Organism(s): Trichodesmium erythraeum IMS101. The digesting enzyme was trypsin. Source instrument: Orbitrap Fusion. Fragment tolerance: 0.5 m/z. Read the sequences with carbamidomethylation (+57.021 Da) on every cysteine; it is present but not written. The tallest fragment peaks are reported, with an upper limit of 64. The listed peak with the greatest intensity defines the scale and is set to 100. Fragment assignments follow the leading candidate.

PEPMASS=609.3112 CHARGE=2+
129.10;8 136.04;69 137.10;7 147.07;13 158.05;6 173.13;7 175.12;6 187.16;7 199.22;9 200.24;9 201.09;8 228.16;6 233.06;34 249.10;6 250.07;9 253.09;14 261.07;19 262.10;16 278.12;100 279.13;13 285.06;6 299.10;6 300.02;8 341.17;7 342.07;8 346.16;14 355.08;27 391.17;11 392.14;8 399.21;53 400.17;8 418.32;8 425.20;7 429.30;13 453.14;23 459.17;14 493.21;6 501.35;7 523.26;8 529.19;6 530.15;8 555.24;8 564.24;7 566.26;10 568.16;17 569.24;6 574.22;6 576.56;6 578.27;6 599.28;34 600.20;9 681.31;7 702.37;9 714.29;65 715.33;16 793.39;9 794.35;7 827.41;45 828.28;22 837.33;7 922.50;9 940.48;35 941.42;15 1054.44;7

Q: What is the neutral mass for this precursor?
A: Computed: 1216.608 Da. Method: (m/z − 1.00728) × 2.

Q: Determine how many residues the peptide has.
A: Residues: 10.

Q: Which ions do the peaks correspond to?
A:
  129.10 y1-18
  147.07 y1
  250.07 a2
  261.07 b2-17
  262.10 y2
  278.12 b2
  391.17 b3
  399.21 y3
  400.17 y3 13C
  599.28 y5
  714.29 y6
  715.33 y6 13C
  827.41 y7
  828.28 y7 13C
  922.50 y8-18
  940.48 y8
  941.42 y8 13C

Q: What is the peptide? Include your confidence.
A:
1) YNLIDSLHDK, probability 99%

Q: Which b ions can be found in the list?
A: b2 and b3.

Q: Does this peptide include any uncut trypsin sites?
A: The peptide contains none.

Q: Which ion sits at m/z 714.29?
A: Peak m/z 714.29 -> y6: the last 6 residues (DSLHDK), charge 1+.